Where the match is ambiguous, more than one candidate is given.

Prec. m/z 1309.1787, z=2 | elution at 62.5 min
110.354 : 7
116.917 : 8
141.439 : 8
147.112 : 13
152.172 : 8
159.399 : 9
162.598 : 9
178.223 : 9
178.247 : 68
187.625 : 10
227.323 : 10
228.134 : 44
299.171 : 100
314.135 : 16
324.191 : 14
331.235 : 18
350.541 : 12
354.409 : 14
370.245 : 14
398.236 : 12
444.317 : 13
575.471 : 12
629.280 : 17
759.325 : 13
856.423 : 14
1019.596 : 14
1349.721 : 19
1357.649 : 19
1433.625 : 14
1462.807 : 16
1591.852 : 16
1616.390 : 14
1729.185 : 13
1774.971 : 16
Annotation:
  147.112 y1
  228.134 b2
  299.171 b3
  314.135 internal-PTD
  331.235 y3
  370.245 a4
  398.236 b4
  444.317 y4
  629.280 internal-PTDSLD
  1019.596 y9
  1349.721 y12
  1462.807 y13
  1591.852 y14
Call: LNAVPTDSLDEITNDADLYIIALK, probable, 90%
Molecular formula: C116H189N27O41
Share of listed intensity explained: 51%
Backbone bonds with an ion: 10 of 23
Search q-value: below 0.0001
Precursor neutral mass: 2616.343 Da

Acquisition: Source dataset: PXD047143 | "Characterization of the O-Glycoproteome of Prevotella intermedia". The sample was taken from Prevotella intermedia ATCC 25611 = DSM 20706. Experimental condition: strain: ATCC 25611. The proteins were cleaved with trypsin. For these measurements the instrument was Orbitrap Fusion Lumos.